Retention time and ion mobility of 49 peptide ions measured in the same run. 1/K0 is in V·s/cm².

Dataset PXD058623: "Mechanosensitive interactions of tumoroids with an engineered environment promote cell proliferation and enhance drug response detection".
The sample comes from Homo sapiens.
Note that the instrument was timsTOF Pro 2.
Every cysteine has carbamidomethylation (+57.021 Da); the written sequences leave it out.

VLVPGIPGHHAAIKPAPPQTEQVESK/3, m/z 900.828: 19.0 min, 1/K0 1.057
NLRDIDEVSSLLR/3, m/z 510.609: 32.9 min, 1/K0 0.790
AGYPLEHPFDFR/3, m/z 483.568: 30.4 min, 1/K0 0.802
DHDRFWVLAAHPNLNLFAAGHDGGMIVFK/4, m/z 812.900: 40.3 min, 1/K0 1.017
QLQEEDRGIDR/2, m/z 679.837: 8.6 min, 1/K0 0.931
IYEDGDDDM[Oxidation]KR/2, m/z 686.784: 6.5 min, 1/K0 0.938
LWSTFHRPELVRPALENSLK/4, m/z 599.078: 28.3 min, 1/K0 0.928
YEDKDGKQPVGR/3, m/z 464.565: 5.3 min, 1/K0 0.764
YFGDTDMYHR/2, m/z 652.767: 17.1 min, 1/K0 0.930
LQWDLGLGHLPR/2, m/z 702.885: 34.5 min, 1/K0 1.000
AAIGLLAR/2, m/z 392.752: 22.6 min, 1/K0 0.762
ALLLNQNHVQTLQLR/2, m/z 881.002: 27.3 min, 1/K0 1.125
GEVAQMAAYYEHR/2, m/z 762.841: 21.1 min, 1/K0 1.013
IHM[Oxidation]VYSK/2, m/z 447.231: 6.3 min, 1/K0 0.771
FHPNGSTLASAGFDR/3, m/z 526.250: 18.9 min, 1/K0 0.774
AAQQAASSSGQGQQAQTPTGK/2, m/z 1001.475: 6.3 min, 1/K0 1.121
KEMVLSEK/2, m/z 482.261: 8.8 min, 1/K0 0.793
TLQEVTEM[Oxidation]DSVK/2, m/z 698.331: 15.0 min, 1/K0 0.973
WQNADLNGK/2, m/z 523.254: 12.5 min, 1/K0 0.817
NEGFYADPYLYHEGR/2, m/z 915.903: 25.3 min, 1/K0 1.069
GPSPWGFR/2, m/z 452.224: 24.1 min, 1/K0 0.773
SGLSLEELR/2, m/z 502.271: 26.5 min, 1/K0 0.834
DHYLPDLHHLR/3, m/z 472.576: 18.5 min, 1/K0 0.777
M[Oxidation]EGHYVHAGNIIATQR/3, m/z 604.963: 12.7 min, 1/K0 0.823
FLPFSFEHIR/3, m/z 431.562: 34.0 min, 1/K0 0.762
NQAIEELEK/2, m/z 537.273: 16.2 min, 1/K0 0.844
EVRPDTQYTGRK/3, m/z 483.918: 7.1 min, 1/K0 0.774
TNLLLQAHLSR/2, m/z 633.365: 22.7 min, 1/K0 0.954
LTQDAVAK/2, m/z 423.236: 7.3 min, 1/K0 0.755
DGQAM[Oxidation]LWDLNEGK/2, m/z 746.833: 28.5 min, 1/K0 1.000
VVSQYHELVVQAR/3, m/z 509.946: 17.4 min, 1/K0 0.807
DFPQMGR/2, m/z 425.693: 17.7 min, 1/K0 0.757
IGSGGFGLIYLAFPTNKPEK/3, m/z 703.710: 40.0 min, 1/K0 0.953
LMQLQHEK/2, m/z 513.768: 9.6 min, 1/K0 0.835
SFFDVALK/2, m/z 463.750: 34.0 min, 1/K0 0.795
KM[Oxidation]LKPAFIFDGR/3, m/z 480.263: 21.6 min, 1/K0 0.819
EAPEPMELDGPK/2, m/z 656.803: 19.6 min, 1/K0 0.910
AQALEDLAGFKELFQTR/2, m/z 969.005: 39.1 min, 1/K0 1.222
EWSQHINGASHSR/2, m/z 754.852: 8.1 min, 1/K0 1.019
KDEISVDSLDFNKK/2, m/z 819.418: 20.8 min, 1/K0 1.029
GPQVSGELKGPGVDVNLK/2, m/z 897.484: 22.0 min, 1/K0 1.134
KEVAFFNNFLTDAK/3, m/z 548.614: 34.2 min, 1/K0 0.809
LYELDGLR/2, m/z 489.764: 25.9 min, 1/K0 0.868
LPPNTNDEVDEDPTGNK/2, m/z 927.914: 13.6 min, 1/K0 1.046
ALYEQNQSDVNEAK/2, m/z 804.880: 11.7 min, 1/K0 1.014
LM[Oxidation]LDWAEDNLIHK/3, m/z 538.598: 32.6 min, 1/K0 0.821
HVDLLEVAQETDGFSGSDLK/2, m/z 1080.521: 34.2 min, 1/K0 1.200
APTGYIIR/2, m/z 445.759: 17.9 min, 1/K0 0.792
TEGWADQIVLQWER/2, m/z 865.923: 39.7 min, 1/K0 1.044